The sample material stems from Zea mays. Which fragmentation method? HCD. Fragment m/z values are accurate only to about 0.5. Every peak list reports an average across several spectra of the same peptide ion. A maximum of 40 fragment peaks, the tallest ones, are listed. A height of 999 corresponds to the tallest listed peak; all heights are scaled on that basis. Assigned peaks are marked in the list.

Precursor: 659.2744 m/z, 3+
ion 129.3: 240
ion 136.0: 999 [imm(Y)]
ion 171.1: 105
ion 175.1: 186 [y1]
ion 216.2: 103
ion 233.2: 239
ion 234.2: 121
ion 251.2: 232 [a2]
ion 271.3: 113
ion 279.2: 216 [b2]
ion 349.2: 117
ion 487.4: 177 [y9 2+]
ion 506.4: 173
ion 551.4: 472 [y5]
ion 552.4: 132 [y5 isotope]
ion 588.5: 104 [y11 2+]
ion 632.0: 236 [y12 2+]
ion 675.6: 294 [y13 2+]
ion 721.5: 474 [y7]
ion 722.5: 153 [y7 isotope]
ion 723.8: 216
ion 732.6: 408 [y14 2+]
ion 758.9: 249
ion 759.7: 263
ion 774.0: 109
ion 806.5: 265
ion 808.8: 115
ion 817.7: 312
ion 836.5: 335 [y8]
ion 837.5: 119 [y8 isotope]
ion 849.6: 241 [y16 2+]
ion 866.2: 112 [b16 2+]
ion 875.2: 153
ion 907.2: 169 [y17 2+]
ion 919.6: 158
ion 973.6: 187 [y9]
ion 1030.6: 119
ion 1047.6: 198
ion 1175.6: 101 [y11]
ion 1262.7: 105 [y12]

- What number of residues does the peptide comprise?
  Length: 18 residues.

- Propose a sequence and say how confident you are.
  * YDSM(+15.99)NSSSDHDGIGTFAR (0.99)

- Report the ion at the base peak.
  The peak at m/z 136.0 belongs to imm(Y), i.e. the immonium ion of tyrosine.

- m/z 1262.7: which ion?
  At m/z 1262.7 the ion is y12, which denotes the last 12 residues (SSDHDGIGTFAR), charge 1+.